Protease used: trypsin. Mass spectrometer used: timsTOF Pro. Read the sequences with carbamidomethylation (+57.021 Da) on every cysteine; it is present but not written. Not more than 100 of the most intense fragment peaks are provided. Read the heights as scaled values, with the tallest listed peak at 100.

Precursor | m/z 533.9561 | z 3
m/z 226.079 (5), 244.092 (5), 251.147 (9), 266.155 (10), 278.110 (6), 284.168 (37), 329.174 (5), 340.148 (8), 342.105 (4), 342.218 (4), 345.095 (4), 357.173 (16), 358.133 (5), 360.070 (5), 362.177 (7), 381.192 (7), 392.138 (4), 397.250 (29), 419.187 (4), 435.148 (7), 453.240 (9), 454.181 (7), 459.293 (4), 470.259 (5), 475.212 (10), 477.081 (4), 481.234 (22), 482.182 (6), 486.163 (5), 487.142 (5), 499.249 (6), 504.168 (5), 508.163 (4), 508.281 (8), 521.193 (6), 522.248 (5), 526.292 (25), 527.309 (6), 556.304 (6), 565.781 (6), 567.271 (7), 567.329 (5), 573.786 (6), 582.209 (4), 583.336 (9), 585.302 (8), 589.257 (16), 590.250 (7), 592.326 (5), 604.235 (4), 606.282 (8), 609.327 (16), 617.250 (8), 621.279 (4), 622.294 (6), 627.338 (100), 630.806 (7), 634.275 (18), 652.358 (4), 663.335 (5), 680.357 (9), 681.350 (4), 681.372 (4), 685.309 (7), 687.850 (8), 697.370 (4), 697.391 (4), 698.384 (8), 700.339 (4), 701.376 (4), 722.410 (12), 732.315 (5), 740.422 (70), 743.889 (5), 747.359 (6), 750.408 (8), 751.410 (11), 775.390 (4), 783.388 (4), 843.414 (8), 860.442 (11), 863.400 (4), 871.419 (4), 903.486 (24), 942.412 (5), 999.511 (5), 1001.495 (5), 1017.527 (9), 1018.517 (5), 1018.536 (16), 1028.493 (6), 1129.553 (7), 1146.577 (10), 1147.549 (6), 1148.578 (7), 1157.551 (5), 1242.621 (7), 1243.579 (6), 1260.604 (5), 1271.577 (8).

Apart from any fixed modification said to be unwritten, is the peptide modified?
Negative.

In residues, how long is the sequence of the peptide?
13 residues in total.

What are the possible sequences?
LILNENYLTELHK, probability 99%

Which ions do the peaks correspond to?
284.168 -> y2 | 397.250 -> y3 | 526.292 -> y4 | 627.338 -> y5 | 740.422 -> y6 | 903.486 -> y7 | 1017.527 -> y8 | 573.786 -> y9²⁺ | 1260.604 -> y10 | 630.806 -> y10²⁺ | 743.889 -> y12²⁺ | 583.336 -> b5 | 860.442 -> b7 | 508.281 -> y4-H2O | 609.327 -> y5-H2O | 722.410 -> y6-H2O | 999.511 -> y8-H2O | 1243.579 -> y10-NH3 | 622.294 -> y10-NH3²⁺ | 680.357 -> b6-NH3 | 843.414 -> b7-NH3 | 226.079 -> internal NE-H2O | 244.092 -> internal NE | 251.147 -> internal LH | 278.110 -> internal NY | 357.173 -> internal LNE | 358.133 -> internal NEN | 470.259 -> internal ILNE | 481.234 -> internal TELH | 521.193 -> internal NENY

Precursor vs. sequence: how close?
-12.7 ppm, based on a calculated m/z of 533.9629.

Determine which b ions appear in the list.
b5 and b7.

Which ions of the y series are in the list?
y2, y3, y4, y5, y6, y7, y8, y9, y10 and y12.

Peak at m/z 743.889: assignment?
At m/z 743.889: y12²⁺, corresponding to the last 12 residues (ILNENYLTELHK), charge 2+.